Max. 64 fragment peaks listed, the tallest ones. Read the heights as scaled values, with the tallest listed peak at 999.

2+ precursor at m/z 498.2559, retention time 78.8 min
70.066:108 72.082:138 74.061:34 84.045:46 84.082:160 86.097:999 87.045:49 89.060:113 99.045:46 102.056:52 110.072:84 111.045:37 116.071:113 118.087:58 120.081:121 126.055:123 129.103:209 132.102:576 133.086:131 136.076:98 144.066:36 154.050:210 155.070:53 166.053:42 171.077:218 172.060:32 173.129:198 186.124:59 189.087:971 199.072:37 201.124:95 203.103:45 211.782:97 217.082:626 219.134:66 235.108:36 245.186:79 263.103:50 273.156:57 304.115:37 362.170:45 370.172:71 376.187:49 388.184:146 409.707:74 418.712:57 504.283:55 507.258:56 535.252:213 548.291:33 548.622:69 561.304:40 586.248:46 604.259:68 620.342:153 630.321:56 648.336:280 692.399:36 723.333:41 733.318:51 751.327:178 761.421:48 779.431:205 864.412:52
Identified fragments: y1 +L = 132.102; y2 +L = 245.186; y6 = 692.399; y7 +S = 779.431; b2 +SE = 217.082; b3 +S = 304.115; b6 +GKD = 604.259; b7 +F = 751.327; b8 +L = 864.412; y7-18 = 761.421; b2-18 = 199.072; b6-18 = 586.248; b7-18 = 733.318; a2 = 189.087; a7 = 723.333; internal GK = 186.124; internal DF-28 = 235.108; internal DF = 263.103; internal SGK = 273.156; internal DFL = 376.187; internal SGKD = 388.184; internal KDFL = 504.283; immonium E-18 = 84.045; immonium K-17 = 84.082; immonium L/I = 86.097; immonium E = 102.056; immonium F = 120.081
Best candidate: SESGKDFLL (prob. 0.99)
Chemical formula: C44H70N10O16
Error: +0.1 ppm
Cleavages seen: 5 of 8
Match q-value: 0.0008
Species: Homo sapiens

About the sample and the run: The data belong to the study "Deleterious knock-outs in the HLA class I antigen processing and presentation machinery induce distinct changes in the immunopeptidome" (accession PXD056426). The sample was prepared from Homo sapiens. The sample: strain: HAP1; material: cultured cells; extract: HLA class I immunopeptides (W6/32 immunoprecipitation). Proteolytic digestion was not part of the sample preparation. Note that the data were acquired on Q Exactive HF with HCD fragmentation.